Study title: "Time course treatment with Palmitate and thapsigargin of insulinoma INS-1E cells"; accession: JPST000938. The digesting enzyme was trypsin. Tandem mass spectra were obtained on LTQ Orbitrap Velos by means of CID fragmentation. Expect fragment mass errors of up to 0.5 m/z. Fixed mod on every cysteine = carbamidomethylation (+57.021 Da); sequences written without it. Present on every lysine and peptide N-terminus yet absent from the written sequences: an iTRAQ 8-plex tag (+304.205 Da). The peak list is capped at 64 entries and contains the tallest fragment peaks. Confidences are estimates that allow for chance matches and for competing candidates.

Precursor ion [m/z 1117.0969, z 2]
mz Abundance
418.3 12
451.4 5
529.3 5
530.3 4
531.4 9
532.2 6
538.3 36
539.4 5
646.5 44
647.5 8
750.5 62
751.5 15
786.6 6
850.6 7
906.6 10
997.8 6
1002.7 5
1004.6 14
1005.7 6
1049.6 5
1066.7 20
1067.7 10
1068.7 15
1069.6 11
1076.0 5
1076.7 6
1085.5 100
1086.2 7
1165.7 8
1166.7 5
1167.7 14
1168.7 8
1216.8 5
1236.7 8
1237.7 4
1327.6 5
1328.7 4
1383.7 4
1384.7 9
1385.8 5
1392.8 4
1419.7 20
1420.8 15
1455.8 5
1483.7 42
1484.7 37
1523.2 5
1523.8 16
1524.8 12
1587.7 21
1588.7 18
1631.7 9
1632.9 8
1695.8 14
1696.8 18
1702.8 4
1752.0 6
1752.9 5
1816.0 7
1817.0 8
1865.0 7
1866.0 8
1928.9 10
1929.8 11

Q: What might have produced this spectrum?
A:
1. ILDGM[Oxidation]FAVCGVPDSK [99%]

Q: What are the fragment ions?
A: 418.3 = b1+ | 451.4 = y1+ | 531.4 = b2+ | 538.3 = y2+ | 539.4 = y2+ iso1 | 646.5 = b3+ | 647.5 = b3+ iso1 | 750.5 = y4+ | 751.5 = y4+ iso1 | 850.6 = b5+ | 906.6 = y6+ | 997.8 = b6+ | 1049.6 = y7-NH3+ | 1066.7 = y7+ | 1067.7 = y7+ iso1 | 1068.7 = b7+ | 1069.6 = b7+ iso1 | 1165.7 = y8+ | 1166.7 = y8+ iso1 | 1167.7 = b8+ | 1168.7 = b8+ iso1 | 1236.7 = y9+ | 1237.7 = y9+ iso1 | 1327.6 = b9+ | 1328.7 = b9+ iso1 | 1383.7 = y10+ | 1384.7 = b10+ | 1385.8 = b10+ iso1 | 1455.8 = a11+ | 1483.7 = b11+ | 1484.7 = b11+ iso1 | 1587.7 = y12+ | 1588.7 = y12+ iso1 | 1695.8 = b13+ | 1696.8 = b13+ iso1 | 1702.8 = y13+ | 1816.0 = y14+ | 1817.0 = y14+ iso1

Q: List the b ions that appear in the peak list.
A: b1, b2, b3, b5, b6, b7, b8, b9, b10, b11 and b13.